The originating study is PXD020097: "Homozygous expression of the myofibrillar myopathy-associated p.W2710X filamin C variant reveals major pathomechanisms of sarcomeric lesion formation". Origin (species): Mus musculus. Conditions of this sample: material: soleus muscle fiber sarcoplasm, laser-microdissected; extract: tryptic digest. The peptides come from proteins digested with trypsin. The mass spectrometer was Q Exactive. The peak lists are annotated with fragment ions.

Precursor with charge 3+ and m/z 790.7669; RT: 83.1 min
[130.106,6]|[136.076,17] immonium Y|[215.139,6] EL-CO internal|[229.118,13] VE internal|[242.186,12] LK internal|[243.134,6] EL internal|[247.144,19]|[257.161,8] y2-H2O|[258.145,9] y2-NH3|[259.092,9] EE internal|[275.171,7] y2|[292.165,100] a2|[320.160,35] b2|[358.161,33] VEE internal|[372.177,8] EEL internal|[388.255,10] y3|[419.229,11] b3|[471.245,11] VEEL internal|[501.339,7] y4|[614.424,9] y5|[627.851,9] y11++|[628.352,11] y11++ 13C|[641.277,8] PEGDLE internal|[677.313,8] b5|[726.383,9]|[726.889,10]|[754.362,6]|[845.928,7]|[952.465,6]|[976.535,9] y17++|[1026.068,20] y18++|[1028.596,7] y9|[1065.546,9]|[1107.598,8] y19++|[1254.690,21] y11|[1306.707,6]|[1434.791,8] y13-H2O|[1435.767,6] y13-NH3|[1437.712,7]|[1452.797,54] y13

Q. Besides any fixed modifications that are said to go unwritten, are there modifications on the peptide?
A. Yes, the peptide carries carbamidomethylation on the N-terminus.

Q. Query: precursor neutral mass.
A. First m/z − 1.00728, then × 3: 2369.279 Da.

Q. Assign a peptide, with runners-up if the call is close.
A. (cam)-VYVEELKPTPEGDLEILLQK, very likely

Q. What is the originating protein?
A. Beta-lactoglobulin (LGB, P02754, Bos taurus), residues 57 to 76.